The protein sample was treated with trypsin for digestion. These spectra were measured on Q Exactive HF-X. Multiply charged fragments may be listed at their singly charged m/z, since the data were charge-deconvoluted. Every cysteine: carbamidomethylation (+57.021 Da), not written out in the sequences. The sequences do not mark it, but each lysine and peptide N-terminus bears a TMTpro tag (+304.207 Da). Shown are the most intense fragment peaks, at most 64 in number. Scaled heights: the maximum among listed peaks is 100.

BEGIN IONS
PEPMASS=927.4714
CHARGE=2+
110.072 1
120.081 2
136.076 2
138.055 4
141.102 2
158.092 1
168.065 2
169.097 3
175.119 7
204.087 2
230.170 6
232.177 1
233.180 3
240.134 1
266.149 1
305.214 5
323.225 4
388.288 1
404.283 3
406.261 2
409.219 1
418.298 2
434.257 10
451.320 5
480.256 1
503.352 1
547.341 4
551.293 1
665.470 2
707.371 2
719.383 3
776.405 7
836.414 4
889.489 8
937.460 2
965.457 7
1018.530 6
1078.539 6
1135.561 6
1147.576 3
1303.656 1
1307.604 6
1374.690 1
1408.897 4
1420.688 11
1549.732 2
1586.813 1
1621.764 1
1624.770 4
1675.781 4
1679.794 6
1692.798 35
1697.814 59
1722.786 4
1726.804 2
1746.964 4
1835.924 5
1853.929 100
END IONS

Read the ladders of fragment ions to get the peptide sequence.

The precursor's neutral mass is 1852.928 Da, given m/z 927.4714 and charge 2+.

Here is the y series, read from the C-terminus and starting from water plus a proton (19.018):
y1 175.119: +156.101 = R
y3 409.219: +234.100 = perhaps A + Y, or F + S, or H + P (order unknown)
y4 480.256: +71.037 = A
y5 551.293: +71.037 = A
y7 719.383: +168.090 = perhaps A + P (order unknown)
y8 776.405: +57.022 = G
y9 889.489: +113.084 = L/I
y10 1018.530: +129.041 = E
y11 1147.576: +129.046 = E
y12 1307.604: +160.028 = C(+57.02)
y13 1420.688: +113.084 = L/I
Last y ion to whole peptide (MH+): 433.25 = E with the terminal +304.21

Start at 1.007 (a proton) and follow the b series from the N-terminus:
b1 434.257: +433.250 = E with the terminal +304.21
b2 547.341: +113.084 = L/I
b3 707.371: +160.030 = C(+57.02)
b4 836.414: +129.043 = E
b5 965.457: +129.043 = E
b6 1078.539: +113.082 = L/I
b7 1135.561: +57.022 = G
b9 1303.656: +168.095 = perhaps A + P (order unknown)
b10 1374.690: +71.034 = A

From these steps alone: ELCEELG[168.095]AA[234.100]R. L is written for L/I.

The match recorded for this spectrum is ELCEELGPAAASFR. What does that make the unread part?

The gap of 168.095 is PA, calculated 168.090.
The gap of 234.100 is SF, calculated 234.100.
Calculated mass 1852.931 Da; observed 1852.928 Da.

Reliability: 99%
Explained peaks: 175.119 -> y(1) +R | 409.219 -> y(3) +SF | 480.256 -> y(4) +A | 551.293 -> y(5) +A | 719.383 -> y(7) +PA | 776.405 -> y(8) +G | 889.489 -> y(9) +L | 1018.530 -> y(10) +E | 1147.576 -> y(11) +E | 1307.604 -> y(12) +C | 1420.688 -> y(13) +L | 434.257 -> b(1) +E | 547.341 -> b(2) +L | 707.371 -> b(3) +C | 836.414 -> b(4) +E | 965.457 -> b(5) +E | 1078.539 -> b(6) +L | 1135.561 -> b(7) +G | 1303.656 -> b(9) +PA | 1374.690 -> b(10) +A | 158.092 -> y(1)-NH3 | 406.261 -> a(1) | 937.460 -> a(5) | 1853.929 -> parent | 240.134 -> int(PAA) | 120.081 -> imm. F | 305.214 -> intact tag